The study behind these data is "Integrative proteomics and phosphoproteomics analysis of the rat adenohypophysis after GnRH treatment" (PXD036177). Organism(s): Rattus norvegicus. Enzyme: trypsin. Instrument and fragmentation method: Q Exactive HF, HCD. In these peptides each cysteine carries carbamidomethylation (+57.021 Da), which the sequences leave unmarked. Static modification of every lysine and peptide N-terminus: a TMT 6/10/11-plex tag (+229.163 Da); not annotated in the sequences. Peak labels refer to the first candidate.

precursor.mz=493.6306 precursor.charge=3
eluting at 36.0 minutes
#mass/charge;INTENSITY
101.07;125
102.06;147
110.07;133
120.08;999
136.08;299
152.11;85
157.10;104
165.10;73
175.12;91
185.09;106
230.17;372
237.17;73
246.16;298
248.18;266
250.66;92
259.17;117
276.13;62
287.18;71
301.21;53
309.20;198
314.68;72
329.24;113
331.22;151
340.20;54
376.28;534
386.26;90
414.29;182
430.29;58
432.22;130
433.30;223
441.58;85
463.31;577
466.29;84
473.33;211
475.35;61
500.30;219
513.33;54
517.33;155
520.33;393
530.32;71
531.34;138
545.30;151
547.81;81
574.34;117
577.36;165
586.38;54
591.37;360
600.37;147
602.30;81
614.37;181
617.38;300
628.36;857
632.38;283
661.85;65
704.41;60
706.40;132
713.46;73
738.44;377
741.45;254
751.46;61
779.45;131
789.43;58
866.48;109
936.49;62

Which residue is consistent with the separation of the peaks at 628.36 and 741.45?
Spacing 113.09 -> leucine or isoleucine (L/I), residue mass 113.08.

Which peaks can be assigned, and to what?
y1+ (376.28) | y2+ (463.31) | y3+ (591.37) | y4+ (738.44) | b1+ (329.24) | b2+ (386.26) | b3+ (500.30) | b4+ (628.36) | b5+ (741.45) | y3-NH3+ (574.34) | y3-H2O++ (287.18) | a4+ (600.37) | a5+ (713.46) | Imm-Q (101.07) | Imm-F (120.08) | intact tag (230.17)

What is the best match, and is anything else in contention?
VGNQIFQSK (prob. 0.99)
Likely also present: ALYETELADAR, 3+, precursor 494.27. Ions: y1+ (175.12) | y2+ (246.16) | b2+ (414.29) | y4+ (432.22) | y5+ (545.30) | b3+ (577.36) | b4+ (706.40) | b6+ (936.49)